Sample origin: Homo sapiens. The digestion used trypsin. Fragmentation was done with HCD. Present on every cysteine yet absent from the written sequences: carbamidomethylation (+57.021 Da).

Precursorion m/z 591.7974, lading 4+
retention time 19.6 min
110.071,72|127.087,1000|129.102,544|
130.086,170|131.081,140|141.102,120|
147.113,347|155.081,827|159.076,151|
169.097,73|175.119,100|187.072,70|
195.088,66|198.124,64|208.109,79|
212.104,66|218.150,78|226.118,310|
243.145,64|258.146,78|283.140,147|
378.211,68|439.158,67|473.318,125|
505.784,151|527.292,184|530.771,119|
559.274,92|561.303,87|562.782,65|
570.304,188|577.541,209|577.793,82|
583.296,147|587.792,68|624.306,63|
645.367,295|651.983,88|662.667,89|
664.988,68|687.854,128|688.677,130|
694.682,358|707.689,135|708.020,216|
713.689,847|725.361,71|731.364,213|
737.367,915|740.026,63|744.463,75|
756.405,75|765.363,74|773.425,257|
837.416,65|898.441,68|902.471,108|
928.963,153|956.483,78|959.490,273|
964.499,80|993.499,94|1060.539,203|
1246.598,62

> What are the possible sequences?
GPAGPQGPRGDKGETGEQGDRGIK - confident, 99%

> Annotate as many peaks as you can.
127.087 (a2), 129.102 (y1-H2O), 130.086 (y1-NH3), 131.081 (int. TG-CO), 141.102 (int. PA-CO), 147.113 (y1), 155.081 (b2), 159.076 (int. TG), 169.097 (int. PA), 187.072 (int. GE), 198.124 (a3), 208.109 (b3-H2O), 226.118 (b3), 283.140 (b4), 378.211 (y7-H2O^2), 473.318 (y4), 530.771 (y10^2), 577.541 (y23^4), 577.793 (y23^4 M+1), 645.367 (y6), 687.854 (y13^2), 694.682 (y20^3), 713.689 (y21^3), 737.367 (y22^3), 740.026 (b23^3), 756.405 (y7-NH3), 765.363 (y15-NH3^2), 773.425 (y7), 902.471 (y8), 928.963 (y18^2), 959.490 (y9), 1060.539 (y10), 1246.598 (y12)